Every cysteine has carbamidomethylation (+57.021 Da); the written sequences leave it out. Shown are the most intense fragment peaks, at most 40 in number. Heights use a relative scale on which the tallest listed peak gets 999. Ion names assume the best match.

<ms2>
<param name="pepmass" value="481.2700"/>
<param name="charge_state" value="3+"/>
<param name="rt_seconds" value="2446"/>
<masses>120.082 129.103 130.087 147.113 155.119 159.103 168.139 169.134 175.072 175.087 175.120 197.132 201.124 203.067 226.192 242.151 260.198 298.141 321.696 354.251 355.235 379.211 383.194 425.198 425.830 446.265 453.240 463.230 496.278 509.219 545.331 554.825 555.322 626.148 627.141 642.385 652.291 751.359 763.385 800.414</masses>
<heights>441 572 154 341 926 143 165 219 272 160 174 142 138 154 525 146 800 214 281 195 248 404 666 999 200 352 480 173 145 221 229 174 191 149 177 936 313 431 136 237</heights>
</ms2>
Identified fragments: 147.113 [y1 +K] | 260.198 [y2 +I] | 446.265 [y4 +AD] | 545.331 [y5 +V] | 642.385 [y6 +P] | 321.696 [y6++] | 203.067 [b2 +DS] | 800.414 [b7] | 129.103 [y1-H2O] | 130.087 [y1-NH3] | 554.825 [y10-H2O++] | 298.141 [b3-H2O] | 175.072 [a2] | 383.194 [int(PVAD)] | 496.278 [int(PVADI)] | 555.322 [y10-H2O++ 13C]
Assignment: DSLQDKLPVADIK
Match probability: 99%
Modified residues: none
Molecular formula: C63H108N16O22
Calculated mass: 1440.7824 Da
Error: +4.0 ppm
Matched intensity: 44%
Bond coverage: 6 of 12
Organism: Homo sapiens
Observed mass: 1440.788 Da

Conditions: Sampled organism(s): Homo sapiens. Fragmentation was done with HCD.